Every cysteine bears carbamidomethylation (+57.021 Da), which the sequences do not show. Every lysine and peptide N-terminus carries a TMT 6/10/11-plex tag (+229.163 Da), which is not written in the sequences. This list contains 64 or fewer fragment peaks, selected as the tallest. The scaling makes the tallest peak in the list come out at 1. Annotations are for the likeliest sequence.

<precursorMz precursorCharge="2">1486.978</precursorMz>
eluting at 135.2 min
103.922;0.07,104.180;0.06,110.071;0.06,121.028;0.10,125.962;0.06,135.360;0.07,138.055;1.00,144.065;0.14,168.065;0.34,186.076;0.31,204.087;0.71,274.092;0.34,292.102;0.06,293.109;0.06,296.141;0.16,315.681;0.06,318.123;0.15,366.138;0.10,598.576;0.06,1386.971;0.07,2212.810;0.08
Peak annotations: -
ID: unknown
Observed mass: 2971.941 Da

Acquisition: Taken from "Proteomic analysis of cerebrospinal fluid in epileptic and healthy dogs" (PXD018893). Organism: Canis lupus familiaris. CSF proteins (35 µg) reduced, alkylated, acetone-precipitated, trypsin-digested, TMT sixplex labelled with pooled internal standard; nanoLC on 50 cm PepMap C18, 120 min gradient, Q Exactive Plus positive mode DDA Top8 with HCD. Conditions of this sample: material: cerebrospinal fluid. Enzyme used for proteolysis: trypsin. The mass spectrometer was Q Exactive Plus.